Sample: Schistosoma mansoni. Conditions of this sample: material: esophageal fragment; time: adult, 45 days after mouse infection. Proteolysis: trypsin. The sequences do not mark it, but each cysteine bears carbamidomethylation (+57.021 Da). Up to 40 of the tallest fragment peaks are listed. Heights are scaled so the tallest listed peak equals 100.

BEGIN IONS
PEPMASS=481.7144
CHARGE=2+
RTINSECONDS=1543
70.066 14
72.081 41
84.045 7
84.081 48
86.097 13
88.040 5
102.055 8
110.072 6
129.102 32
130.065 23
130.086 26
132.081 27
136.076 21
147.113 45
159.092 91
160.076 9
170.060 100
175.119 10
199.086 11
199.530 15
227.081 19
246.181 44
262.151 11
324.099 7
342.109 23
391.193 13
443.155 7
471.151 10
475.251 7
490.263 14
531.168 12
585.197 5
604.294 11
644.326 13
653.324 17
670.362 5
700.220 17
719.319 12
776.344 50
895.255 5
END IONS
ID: WGDENDVK
Probability correct: 0.99
Molecular formula: C41H59N11O16
Theoretical neutral mass: 961.4141 Da
Mass error: +0.1 ppm
Cleavages seen: 6 of 7
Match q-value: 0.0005
Species: Schistosoma mansoni
Observed mass: 961.414 Da
Ion assignments: 72.081 [imm. V] | 84.045 [imm. E-H2O] | 84.081 [imm. K-NH3] | 88.040 [imm. D] | 102.055 [imm. E] | 129.102 [y(1)-H2O] | 130.086 [y(1)-NH3] | 147.113 [y(1)] | 159.092 [imm. W] | 246.181 [y(2)] | 475.251 [y(4)] | 585.197 [b(5)-NH3] | 604.294 [y(5)] | 700.220 [b(6)-NH3] | 719.319 [y(6)] | 776.344 [y(7)]